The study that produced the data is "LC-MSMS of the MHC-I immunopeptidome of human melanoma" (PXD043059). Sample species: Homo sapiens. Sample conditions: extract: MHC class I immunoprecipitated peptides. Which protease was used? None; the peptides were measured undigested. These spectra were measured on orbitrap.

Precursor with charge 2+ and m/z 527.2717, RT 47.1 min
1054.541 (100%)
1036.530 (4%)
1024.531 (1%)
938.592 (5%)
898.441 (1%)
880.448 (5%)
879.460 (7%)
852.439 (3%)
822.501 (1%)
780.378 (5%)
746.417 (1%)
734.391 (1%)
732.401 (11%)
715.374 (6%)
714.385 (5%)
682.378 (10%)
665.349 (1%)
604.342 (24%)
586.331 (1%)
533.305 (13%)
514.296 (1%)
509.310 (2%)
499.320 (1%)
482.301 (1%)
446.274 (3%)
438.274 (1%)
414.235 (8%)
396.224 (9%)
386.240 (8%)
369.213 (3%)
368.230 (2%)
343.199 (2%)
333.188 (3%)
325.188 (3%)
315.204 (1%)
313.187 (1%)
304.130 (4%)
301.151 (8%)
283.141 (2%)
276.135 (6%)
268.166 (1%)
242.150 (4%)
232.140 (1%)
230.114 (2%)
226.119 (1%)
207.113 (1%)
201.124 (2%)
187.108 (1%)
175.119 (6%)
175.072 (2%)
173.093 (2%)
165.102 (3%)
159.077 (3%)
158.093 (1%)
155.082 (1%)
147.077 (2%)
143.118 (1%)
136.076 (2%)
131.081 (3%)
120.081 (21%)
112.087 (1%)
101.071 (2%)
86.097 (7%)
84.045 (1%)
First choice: SSFQASLTGR [near certain]
Modifications: none | Molecular formula: C44H72N14O16 | Calculated monoisotopic mass: 1052.5251 Da | Error: +3.6 ppm | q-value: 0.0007 | Protein match: Transmembrane protein 214 (TMEM214, Q6NUQ4) | Protein positions: 505-514 | Taxon: Homo sapiens | Residues the ladder does not order: none
Assignments: imm. Q-NH3 84.045, imm. L/I 86.097, imm. Q 101.071, imm. R-NH3 112.087, imm. F 120.081, a2 147.077, y1-NH3 158.093, b2 175.072, y1 175.119, y2 232.140, b3-H2O 304.130, y3 333.188, y4 446.274, y5 533.305, y6-H2O 586.331, y6 604.342, y7-H2O 714.385, y7-NH3 715.374, y7 732.401